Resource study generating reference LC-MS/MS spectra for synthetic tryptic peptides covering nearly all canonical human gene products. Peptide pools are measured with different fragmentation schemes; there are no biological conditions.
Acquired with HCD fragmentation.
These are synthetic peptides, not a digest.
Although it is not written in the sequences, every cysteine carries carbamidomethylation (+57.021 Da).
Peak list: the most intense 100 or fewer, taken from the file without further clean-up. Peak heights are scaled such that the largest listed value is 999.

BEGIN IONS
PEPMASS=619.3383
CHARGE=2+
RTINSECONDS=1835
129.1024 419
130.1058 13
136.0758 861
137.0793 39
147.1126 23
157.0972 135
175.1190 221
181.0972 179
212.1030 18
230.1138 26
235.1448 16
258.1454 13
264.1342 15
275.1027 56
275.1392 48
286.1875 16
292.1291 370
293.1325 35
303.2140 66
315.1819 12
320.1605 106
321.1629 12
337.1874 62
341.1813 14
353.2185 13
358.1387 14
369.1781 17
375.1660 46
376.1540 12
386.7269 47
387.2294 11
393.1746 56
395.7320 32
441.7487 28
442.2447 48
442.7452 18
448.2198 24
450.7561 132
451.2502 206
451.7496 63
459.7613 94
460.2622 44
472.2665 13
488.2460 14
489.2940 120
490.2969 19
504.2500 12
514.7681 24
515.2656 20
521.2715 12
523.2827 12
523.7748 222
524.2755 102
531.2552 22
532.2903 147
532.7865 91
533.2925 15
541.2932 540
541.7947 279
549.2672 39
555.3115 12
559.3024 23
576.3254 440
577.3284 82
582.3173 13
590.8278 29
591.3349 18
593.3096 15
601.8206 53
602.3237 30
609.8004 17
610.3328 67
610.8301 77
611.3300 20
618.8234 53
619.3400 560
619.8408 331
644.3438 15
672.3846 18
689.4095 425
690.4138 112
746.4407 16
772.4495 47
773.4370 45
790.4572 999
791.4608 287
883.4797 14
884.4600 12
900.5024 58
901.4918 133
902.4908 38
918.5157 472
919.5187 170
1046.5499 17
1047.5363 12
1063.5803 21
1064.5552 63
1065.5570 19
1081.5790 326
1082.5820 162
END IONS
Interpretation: GVYQTLSWKR, almost certain
Modifications: none
Elemental formula: C57H88N16O15
Calculated monoisotopic mass: 1236.6615 Da
Share of listed intensity explained: 86%
Stretches of unproven order: none
Explained peaks:
a(2)	129.1024
a(2) iso1	130.1058
Imm-Y	136.0758
Imm-Y iso1	137.0793
b(2)	157.0972
y(1)	175.1190
internal QT-H2O	212.1030
internal QT	230.1138
internal YQ-CO	264.1342
y(2)-NH3	286.1875
internal YQ	292.1291
internal YQ iso1	293.1325
y(2)	303.2140
internal WK	315.1819
b(3)	320.1605
b(3) iso1	321.1629
internal YQT-H2O	375.1660
y(6)-H2O^2	386.7269
y(6)-H2O^2 iso1	387.2294
internal YQT	393.1746
y(6)^2	395.7320
b(4)	448.2198
y(7)-H2O^2	450.7561
y(7)-NH3^2	451.2502
y(7)-NH3^2 iso1	451.7496
y(7)^2	459.7613
y(7)^2 iso1	460.2622
y(3)-NH3	472.2665
y(3)	489.2940
y(3) iso1	490.2969
a(5)	521.2715
b(9)-H2O^2	523.2827
b(5)-H2O	531.2552
y(8)^2	541.2932
y(8)^2 iso1	541.7947
b(5)	549.2672
y(4)-NH3	559.3024
y(4)	576.3254
y(4) iso1	577.3284
y(9)-NH3^2	582.3173
y(9)^2	590.8278
y(9)^2 iso1	591.3349
parent-H2O^2	610.3328
parent-NH3^2	610.8301
parent-NH3^2 iso1	611.3300
parent^2	619.3400
parent^2 iso1	619.8408
b(6)-H2O	644.3438
y(5)-NH3	672.3846
y(5)	689.4095
y(5) iso1	690.4138
y(6)-H2O	772.4495
y(6)-NH3	773.4370
y(6)	790.4572
y(6) iso1	791.4608
y(7)-H2O	900.5024
y(7)-NH3	901.4918
y(7)-NH3 iso1	902.4908
y(7)	918.5157
y(7) iso1	919.5187
y(8)-NH3	1064.5552
y(8)-NH3 iso1	1065.5570
y(8)	1081.5790
y(8) iso1	1082.5820